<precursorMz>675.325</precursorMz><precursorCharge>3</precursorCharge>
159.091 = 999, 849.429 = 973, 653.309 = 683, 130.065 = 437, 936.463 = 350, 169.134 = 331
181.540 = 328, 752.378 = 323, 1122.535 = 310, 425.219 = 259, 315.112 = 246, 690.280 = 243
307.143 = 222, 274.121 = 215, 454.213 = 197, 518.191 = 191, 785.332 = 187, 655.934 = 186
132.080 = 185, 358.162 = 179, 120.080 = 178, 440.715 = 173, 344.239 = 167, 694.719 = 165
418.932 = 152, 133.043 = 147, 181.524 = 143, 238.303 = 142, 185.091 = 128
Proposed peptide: ATC(+57.02)LEDLVWSPVAQFC(+57.02)K
Confidence: 0.99
Competing matches: none close
Modified residues: carbamidomethylation on C3 and carbamidomethylation on C16
Elemental formula: C90H138N22O27S2
Monoisotopic mass: 2022.9543 Da
Share of listed intensity explained: 69%
Source protein: Complement decay-accelerating factor, GPI-anchored (Cd55, Q61475)
Position in protein: 143-159
Protein's organism: Mus musculus
Order not fixed by the main ion series: A1-D6, L7-V8, A13-Q14, C16-K17
Fragment assignments:
159.091 = 999 (imm(W)), 849.429 = 973 (y7), 653.309 = 683 (y5), 130.065 = 437 (none), 936.463 = 350 (y8), 169.134 = 331 (none)
181.540 = 328 (none), 752.378 = 323 (y6), 1122.535 = 310 (y9), 425.219 = 259 (y7²⁺), 315.112 = 246 (b3-H2O), 690.280 = 243 (b6)
307.143 = 222 (y2), 274.121 = 215 (int. C(+57.02)L), 454.213 = 197 (y3), 518.191 = 191 (int. C(+57.02)LED), 785.332 = 187 (none), 655.934 = 186 (none)
132.080 = 185 (none), 358.162 = 179 (int. LED), 120.080 = 178 (imm(F)), 440.715 = 173 (none), 344.239 = 167 (none), 694.719 = 165 (none)
418.932 = 152 (none), 133.043 = 147 (imm(C(cam))), 181.524 = 143 (none), 238.303 = 142 (none), 185.091 = 128 (int. SP)

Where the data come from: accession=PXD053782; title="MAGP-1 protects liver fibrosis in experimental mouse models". In terms of species, the sample is from Mus musculus. Sample details: material: liver extracellular matrix scaffold; genotype: wild type (Mfap2+/+ littermate); treatment: carbon tetrachloride (CCl4) injection; time: 8 weeks of CCl4; extract: decellularized insoluble matrix, in-solution digest. Cleavage enzyme: trypsin. Fragmentation by HCD; spectra measured on LTQ Orbitrap Elite.